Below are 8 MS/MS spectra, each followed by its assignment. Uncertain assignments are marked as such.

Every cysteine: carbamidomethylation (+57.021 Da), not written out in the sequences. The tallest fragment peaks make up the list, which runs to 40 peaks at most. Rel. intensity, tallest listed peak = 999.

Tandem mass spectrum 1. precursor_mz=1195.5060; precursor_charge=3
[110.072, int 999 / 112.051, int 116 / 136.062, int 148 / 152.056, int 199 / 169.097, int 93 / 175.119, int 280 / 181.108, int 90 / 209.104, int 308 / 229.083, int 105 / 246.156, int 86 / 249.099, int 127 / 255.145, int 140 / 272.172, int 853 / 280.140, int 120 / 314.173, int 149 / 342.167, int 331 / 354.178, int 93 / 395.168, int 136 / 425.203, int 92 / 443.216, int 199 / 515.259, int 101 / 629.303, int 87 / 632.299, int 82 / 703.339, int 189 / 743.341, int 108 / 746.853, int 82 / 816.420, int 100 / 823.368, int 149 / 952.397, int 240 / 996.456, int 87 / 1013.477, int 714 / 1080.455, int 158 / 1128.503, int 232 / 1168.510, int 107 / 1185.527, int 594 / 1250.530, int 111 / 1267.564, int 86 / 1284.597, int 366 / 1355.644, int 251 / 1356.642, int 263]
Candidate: QQPAGQS(+79.97)SDAQEAQSEPDEAS(+79.97)PAGQLLAEQEAR via the M+1 peak (prob. 35%); alternatively QQPAGQSS(+79.97)DAQEAQSEPDEAS(+79.97)PAGQLLAEQEAR via the M+1 peak (prob. 30%); alternatively QQPAGQSSDAQEAQS(+79.97)EPDEAS(+79.97)PAGQLLAEQEAR via the M+1 peak (prob. 10%); alternatively other (prob. 25%)
Too few site-determining ions to place the modification firmly.
Assigned peaks (best match): 175.119 (y1), 246.156 (y2), 354.178 (b3), 632.299 (y5), 703.339 (y6), 816.420 (y7), 1267.564 (y23++)

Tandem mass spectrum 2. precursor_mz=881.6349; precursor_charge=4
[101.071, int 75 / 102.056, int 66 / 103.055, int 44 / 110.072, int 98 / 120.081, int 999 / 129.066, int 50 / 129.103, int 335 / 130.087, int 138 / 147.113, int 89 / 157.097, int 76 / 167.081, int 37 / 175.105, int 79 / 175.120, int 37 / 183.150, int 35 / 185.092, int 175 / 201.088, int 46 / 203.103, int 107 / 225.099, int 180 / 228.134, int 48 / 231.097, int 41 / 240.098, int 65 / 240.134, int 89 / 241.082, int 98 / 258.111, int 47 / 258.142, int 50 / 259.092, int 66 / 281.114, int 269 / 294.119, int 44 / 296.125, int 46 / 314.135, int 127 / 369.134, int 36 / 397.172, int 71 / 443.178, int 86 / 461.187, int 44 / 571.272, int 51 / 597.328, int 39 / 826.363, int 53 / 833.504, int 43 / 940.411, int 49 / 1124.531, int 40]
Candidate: TTEEQPSEEKPLEEKPAEEETVHEDTS(+79.97)SEK via the M+1 peak (prob. 15%); alternatively TTEEQPSEEKPLEEKPAEEETVHEDT(+79.97)SSEK via the M+1 peak (prob. 10%); alternatively TTEEQPSEEKPLEEKPAEEET(+79.97)VHEDTSSEK via the M+1 peak (prob. 10%); alternatively TTEEQPSEEKPLEEKPAEEETVHEDTSS(+79.97)EK via the M+1 peak (prob. 10%); alternatively other (prob. 55%)
Too few site-determining ions to place the modification firmly.
Assigned peaks (best match): 101.071 (imm Q), 102.056 (imm E), 110.072 (imm H), 129.103 (y1-H2O), 130.087 (y1-NH3), 147.113 (y1), 175.105 (a2), 185.092 (b2-H2O), 203.103 (b2), 258.142 (y2-H2O), 314.135 (b3-H2O), 443.178 (b4-H2O), 461.187 (b4), 571.272 (PSEEK internal), 597.328 (PLEEK internal)

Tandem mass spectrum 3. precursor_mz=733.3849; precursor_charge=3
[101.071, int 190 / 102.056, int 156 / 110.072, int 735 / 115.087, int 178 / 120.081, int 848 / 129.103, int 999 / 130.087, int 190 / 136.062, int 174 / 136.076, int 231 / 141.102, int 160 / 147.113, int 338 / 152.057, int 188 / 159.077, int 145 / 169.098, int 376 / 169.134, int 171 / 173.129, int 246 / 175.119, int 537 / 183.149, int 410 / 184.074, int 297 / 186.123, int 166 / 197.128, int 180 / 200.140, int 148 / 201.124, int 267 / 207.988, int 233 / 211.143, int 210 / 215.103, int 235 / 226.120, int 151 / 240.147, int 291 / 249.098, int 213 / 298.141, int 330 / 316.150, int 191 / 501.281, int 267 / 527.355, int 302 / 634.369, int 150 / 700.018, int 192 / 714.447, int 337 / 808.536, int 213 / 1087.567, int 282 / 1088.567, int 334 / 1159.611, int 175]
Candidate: GKT(+79.97)PQPDWNTIAPALPVLAK via the M+1 peak (prob. 30%); alternatively GKTPQPDWNT(+79.97)IAPALPVLAK via the M+1 peak (prob. 20%); alternatively other (prob. 50%)
Too few site-determining ions to place the modification firmly.
Assigned peaks (best match): 101.071 (imm Q), 129.103 (y1-H2O), 130.087 (y1-NH3), 147.113 (y1), 169.098 (b2-NH3), 184.074 (b3++), 186.123 (b2), 200.140 (y2-H2O), 201.124 (y2-NH3), 527.355 (y5), 808.536 (y8)

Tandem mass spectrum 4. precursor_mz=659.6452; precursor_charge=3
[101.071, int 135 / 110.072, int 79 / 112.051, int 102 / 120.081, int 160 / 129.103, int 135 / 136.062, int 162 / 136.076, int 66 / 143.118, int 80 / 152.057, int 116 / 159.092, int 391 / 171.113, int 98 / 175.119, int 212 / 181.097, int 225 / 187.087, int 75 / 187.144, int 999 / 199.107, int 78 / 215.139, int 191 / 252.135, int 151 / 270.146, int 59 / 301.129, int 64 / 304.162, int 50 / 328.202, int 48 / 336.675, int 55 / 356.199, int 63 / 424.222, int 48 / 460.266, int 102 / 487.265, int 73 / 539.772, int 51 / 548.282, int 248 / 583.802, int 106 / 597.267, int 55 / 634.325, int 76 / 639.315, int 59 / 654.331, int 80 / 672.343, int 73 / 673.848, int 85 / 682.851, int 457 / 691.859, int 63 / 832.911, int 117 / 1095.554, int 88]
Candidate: TLGGWPTAPSVGT(+79.97)PDRER (prob. 60%); alternatively TLGGWPTAPS(+79.97)VGTPDRER (prob. 35%)
Too few site-determining ions to place the modification firmly.
Assigned peaks (best match): 143.118 (LG-CO internal), 159.092 (imm W), 171.113 (LG internal), 175.119 (y1), 181.097 (PT-H2O internal), 187.144 (a2), 199.107 (PT internal), 215.139 (b2), 252.135 (PTA-H2O internal), 270.146 (PTA internal), 301.129 (GGW internal), 304.162 (y2), 336.675 (y5++), 460.266 (y3), 548.282 (y10-H3PO4++), 583.802 (y11-H3PO4++), 597.267 (y10++), 634.325 (y12-H3PO4++), 654.331 (y5-H2O), 672.343 (y5), 682.851 (y13-H3PO4++), 832.911 (y16-H3PO4++), 1095.554 (y10-H3PO4)

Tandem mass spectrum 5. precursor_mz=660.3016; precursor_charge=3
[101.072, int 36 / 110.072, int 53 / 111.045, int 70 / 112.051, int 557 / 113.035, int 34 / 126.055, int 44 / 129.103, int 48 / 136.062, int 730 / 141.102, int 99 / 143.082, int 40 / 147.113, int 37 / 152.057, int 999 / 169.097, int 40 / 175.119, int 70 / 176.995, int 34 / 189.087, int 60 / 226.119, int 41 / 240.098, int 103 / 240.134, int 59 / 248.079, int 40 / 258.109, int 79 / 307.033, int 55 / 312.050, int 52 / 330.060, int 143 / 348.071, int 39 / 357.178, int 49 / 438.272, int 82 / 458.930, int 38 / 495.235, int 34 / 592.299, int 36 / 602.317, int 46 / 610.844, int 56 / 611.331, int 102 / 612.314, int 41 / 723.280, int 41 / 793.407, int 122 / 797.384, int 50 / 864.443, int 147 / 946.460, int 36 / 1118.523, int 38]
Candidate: no reliable match

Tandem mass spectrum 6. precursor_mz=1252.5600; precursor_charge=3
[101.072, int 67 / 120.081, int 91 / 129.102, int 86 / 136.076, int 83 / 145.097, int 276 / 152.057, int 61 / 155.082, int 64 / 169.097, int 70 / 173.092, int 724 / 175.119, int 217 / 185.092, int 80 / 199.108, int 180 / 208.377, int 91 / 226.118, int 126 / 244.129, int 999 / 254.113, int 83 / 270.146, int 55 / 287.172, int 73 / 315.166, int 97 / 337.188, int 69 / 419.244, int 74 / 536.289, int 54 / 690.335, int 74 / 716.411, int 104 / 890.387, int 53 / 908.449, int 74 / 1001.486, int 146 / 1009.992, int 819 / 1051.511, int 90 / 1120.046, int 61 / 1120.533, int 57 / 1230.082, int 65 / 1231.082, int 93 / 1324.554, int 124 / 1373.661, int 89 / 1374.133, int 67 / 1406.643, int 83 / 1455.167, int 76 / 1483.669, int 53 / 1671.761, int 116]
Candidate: TAAAPSSYYSAQGYHT(+79.97)PPRGQPSSSLYNVMSNER via the M+1 peak (prob. 85%); alternatively other (prob. 15%)
Assigned peaks: 101.072 (imm Q), 136.076 (imm Y), 145.097 (a2), 155.082 (b2-H2O), 169.097 (AP internal), 173.092 (b2), 175.119 (y1), 185.092 (PS internal), 226.118 (b3-H2O), 244.129 (b3), 287.172 (a4), 315.166 (b4), 1009.992 (y18++), 1051.511 (y19-H3PO4++), 1120.046 (y20-H3PO4++), 1230.082 (y22-H3PO4++), 1671.761 (y30-H3PO4++)

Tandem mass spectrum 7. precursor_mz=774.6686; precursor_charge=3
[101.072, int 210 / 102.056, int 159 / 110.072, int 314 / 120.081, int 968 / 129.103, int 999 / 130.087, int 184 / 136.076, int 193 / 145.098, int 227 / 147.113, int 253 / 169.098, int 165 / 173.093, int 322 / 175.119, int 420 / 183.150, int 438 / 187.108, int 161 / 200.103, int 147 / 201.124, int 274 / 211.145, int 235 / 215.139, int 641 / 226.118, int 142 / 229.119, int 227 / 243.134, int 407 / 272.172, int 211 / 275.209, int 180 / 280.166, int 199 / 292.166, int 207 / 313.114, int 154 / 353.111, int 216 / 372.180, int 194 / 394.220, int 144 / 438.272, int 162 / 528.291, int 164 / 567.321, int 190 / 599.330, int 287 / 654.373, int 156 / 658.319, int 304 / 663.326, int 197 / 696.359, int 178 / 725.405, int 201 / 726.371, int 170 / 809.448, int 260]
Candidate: not identified

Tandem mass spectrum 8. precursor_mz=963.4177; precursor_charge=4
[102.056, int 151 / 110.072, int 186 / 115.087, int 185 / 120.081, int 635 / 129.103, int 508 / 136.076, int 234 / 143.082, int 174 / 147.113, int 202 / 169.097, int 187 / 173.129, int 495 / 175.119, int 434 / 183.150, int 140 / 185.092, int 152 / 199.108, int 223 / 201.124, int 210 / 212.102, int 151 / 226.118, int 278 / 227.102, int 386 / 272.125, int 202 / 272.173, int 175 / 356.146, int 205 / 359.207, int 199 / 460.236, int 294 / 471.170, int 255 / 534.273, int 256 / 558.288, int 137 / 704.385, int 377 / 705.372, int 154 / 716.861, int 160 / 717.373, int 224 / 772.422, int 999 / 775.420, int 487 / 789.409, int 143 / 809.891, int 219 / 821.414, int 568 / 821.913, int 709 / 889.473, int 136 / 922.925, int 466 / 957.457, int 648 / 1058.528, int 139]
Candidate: ASM(+15.99)SAIANKFQDNEDAEPS(+79.97)EGESSPFEEVSRPAAR via the M+1 peak (prob. 35%); alternatively ASM(+15.99)SAIANKFQDN(+0.98)EDAEPS(+79.97)EGESSPFEEVSRPAAR (prob. 5%); alternatively ASM(+15.99)SAIAN(+0.98)KFQDNEDAEPS(+79.97)EGESSPFEEVSRPAAR (prob. 5%); alternatively other (prob. 55%)
A deamidated peptide is hard to tell from a heavier isotope of the unmodified one.
Assigned peaks (best match): 102.056 (imm E), 120.081 (imm F), 175.119 (y1), 716.861 (y13++), 809.891 (y15++), 957.457 (y18-H3PO4++)

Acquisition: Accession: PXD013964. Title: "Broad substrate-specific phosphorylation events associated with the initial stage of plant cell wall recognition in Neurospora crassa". Sample species: Neurospora crassa. The protein sample was treated with trypsin for digestion. Recorded on Q Exactive.